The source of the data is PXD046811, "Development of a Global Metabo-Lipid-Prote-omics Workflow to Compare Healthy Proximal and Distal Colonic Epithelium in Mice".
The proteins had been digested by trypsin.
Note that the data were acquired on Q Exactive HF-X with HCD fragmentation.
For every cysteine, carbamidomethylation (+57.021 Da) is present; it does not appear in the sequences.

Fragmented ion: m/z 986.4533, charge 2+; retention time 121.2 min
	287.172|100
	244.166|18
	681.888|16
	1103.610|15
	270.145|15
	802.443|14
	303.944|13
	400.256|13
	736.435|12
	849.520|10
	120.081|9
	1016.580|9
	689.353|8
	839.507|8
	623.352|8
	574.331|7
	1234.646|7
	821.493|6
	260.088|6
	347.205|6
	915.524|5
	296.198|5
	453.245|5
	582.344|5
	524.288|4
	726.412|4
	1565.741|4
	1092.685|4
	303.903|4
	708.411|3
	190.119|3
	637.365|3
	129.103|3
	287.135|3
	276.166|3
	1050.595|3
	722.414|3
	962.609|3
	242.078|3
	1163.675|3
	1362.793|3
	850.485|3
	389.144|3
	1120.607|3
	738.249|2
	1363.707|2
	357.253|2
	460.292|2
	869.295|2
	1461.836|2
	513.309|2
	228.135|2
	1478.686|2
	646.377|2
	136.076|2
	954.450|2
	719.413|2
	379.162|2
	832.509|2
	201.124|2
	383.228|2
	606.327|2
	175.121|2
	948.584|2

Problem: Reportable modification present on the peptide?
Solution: None to report.

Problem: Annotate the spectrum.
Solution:
mz,ion
175.121,y1 +R
276.166,y2 +T
347.205,y3 +A
460.292,y4 +L
574.331,y5 +N
689.353,y6 +D
802.443,y7 +L
915.524,y8 +I
1016.580,y9 +T
1103.610,y10 +S
1234.646,y11 +M
1363.707,y12 +E
1478.686,y13 +D
1565.741,y14 +S
260.088,b3 +DGS
738.249,b7
869.295,b8 +M
242.078,b3-H2O
389.144,b4-H2O
379.162,internal-GSFS
120.081,F immonium

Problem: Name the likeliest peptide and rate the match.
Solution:
1. DGSFSDEMSTILDNLATR: 0.99